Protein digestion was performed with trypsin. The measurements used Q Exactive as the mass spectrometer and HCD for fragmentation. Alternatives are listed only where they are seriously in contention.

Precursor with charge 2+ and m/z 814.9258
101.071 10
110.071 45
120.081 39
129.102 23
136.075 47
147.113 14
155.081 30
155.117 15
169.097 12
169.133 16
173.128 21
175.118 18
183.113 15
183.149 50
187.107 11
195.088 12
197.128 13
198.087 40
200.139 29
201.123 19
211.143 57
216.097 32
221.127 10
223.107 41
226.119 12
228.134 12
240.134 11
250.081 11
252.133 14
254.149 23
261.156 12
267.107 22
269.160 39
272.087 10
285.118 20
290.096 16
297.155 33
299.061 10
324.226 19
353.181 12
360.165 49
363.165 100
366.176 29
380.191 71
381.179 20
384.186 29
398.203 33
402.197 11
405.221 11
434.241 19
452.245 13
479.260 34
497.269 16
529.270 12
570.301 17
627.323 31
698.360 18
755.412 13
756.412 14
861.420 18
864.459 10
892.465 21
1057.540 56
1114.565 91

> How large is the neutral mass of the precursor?
In daltons, 1627.837, from (m/z − 1.00728) × 2.

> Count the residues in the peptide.
Number of residues: 17.

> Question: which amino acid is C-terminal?
Phenylalanine, F.

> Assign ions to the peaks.
223.107 = y2; 360.165 = y3; 570.301 = y5; 627.323 = y6; 698.360 = y7; 861.420 = y8; 1114.565 = y11; 216.097 = b3; 402.197 = b5; 198.087 = b3-H2O; 297.155 = b4-H2O; 384.186 = b5-H2O; 497.269 = b6-H2O; 226.119 = int AGP; 254.149 = int PGV; 405.221 = int GPIH; 110.071 = Imm-H; 120.081 = Imm-F; 136.075 = Imm-Y

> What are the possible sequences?
GGTVSIPGVYAGPIHGF (95%); GGTVSIGPVYAGPIHGF (5%)

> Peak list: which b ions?
b3 and b5.

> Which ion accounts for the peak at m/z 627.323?
The ion at m/z 627.323 is y6, corresponding to the last 6 residues (GPIHGF), charge 1+.

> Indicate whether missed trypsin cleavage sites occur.
Count: 0.

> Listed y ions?
y2, y3, y5, y6, y7, y8 and y11.